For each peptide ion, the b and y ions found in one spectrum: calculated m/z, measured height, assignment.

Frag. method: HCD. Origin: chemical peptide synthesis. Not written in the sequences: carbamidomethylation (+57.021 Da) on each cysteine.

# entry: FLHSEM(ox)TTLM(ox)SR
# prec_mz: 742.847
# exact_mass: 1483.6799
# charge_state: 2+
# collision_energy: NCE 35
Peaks
(175.119, 16%) "y1"
(262.151, 13%) "y2"
(398.219, 100%) "b3"
(409.186, 4%) "y3"
(485.251, 6%) "b4"
(522.270, 5%) "y4"
(612.771, 62%) "y10++"
(614.293, 6%) "b5"
(623.318, 18%) "y5"
(724.366, 24%) "y6"
(871.401, 4%) "y7"
(1000.444, 8%) "y8"
(1087.476, 39%) "y9"

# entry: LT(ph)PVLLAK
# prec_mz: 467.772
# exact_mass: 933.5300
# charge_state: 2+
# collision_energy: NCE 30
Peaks
(147.113, 15%) "y1"
(218.150, 10%) "y2"
(295.105, 23%) "b2"
(320.723, 24%) "y6++"
(331.234, 15%) "y3"
(444.318, 23%) "y4"
(543.386, 19%) "y5"
(604.311, 26%) "b5"
(640.439, 100%) "y6"

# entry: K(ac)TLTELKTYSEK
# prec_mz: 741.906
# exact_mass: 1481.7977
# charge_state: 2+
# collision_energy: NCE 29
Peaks
(147.113, 36%) "y1"
(272.160, 69%) "b2"
(363.187, 35%) "y3"
(385.245, 27%) "b3"
(486.292, 9%) "b4"
(526.251, 24%) "y4"
(549.787, 10%) "y9++"
(606.330, 26%) "y10++"
(615.335, 10%) "b5"
(627.298, 41%) "y5"
(656.853, 35%) "y11++"
(755.393, 41%) "y6"
(868.477, 45%) "y7"
(957.562, 10%) "b8"
(997.520, 52%) "y8"
(1098.568, 97%) "y9"
(1120.625, 7%) "b9"
(1211.652, 100%) "y10"
(1312.699, 33%) "y11"

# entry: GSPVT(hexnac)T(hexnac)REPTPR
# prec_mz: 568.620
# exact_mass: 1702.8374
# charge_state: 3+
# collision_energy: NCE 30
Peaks
(145.061, 15%) "b2"
(175.119, 8%) "y1"
(242.114, 2%) "b3"
(272.172, 7%) "y2"
(341.182, 2%) "b4"
(378.212, 1%) "y6++"
(470.272, 75%) "y4"
(530.275, 8%) "y7++"
(599.315, 5%) "y5"
(682.339, 19%) "y8++"
(731.873, 18%) "y9++"
(780.399, 100%) "y10++"

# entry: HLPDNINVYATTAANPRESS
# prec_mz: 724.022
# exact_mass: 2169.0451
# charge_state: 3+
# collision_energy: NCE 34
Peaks
(106.050, 4%) "y1"
(193.082, 2%) "y2"
(251.150, 75%) "b2"
(288.143, 2%) "y5++"
(345.682, 17%) "b6++"
(402.704, 34%) "b7++"
(452.238, 45%) "b8++"
(463.230, 7%) "b4"
(478.226, 5%) "y4"
(533.769, 14%) "b9++"
(569.288, 12%) "b10++"
(575.278, 76%) "y5"
(577.273, 63%) "b5"
(689.321, 58%) "y6"
(690.357, 49%) "b6"
(760.358, 98%) "y7"
(804.400, 94%) "b7"
(831.396, 78%) "y8"
(903.468, 100%) "b8"
(932.443, 52%) "y9"
(1033.491, 55%) "y10"
(1066.532, 16%) "b9"
(1104.528, 34%) "y11"
(1137.569, 12%) "b10"
(1267.591, 18%) "y12"

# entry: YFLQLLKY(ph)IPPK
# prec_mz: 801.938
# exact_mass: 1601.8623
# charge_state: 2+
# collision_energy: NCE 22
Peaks
(147.113, 1%) "y1"
(244.166, 4%) "y2"
(311.139, 4%) "b2"
(341.218, 100%) "y3"
(424.223, 2%) "b3"
(552.282, 2%) "b4"
(590.331, 5%) "y9++"
(631.833, 4%) "b9++"
(646.873, 12%) "y10++"
(665.366, 3%) "b5"
(697.332, 2%) "y5"
(825.427, 3%) "y6"
(938.511, 6%) "y7"
(1051.595, 4%) "y8"
(1149.574, 7%) "b8"
(1262.658, 85%) "b9"
(1359.711, 3%) "b10"